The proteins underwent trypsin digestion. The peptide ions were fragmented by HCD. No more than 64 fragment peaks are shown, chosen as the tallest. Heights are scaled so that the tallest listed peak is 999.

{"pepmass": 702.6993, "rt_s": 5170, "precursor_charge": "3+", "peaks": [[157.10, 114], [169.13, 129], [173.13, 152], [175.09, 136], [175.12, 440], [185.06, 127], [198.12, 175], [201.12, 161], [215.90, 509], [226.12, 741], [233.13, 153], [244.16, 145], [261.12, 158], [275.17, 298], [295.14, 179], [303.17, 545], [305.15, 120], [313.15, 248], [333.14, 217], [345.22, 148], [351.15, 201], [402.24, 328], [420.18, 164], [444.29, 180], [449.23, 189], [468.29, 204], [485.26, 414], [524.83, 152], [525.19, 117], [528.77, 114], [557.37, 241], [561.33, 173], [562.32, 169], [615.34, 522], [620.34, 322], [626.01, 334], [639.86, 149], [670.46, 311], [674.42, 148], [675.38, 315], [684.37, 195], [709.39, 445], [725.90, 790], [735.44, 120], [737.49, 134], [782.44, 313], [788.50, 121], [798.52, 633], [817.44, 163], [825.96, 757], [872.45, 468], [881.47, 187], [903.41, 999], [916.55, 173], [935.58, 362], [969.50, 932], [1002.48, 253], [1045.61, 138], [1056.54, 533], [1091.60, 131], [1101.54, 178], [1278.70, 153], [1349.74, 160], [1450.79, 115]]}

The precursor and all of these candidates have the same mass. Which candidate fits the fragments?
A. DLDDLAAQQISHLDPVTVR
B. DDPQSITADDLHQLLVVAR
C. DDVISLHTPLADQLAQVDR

B (DDPQSITADDLHQLLVVAR). Matches (b and y ions) = 1 for A, 17 for B and 1 for C.

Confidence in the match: 99%
Fragment assignments:
- 175.12: y1
- 295.14: PQS-H2O internal
- 313.15: PQS internal
- 345.22: y3
- 444.29: y4
- 468.29: y8^2
- 524.83: y9^2
- 525.19: b5-H2O
- 557.37: y5
- 626.01: y17^3
- 639.86: y11^2
- 670.46: y6
- 675.38: y12^2
- 725.90: y13^2
- 782.44: y14^2
- 798.52: y7
- 817.44: y15-NH3^2
- 825.96: y15^2
- 881.47: y16-NH3^2
- 935.58: y8
- 1278.70: y11
- 1349.74: y12
- 1450.79: y13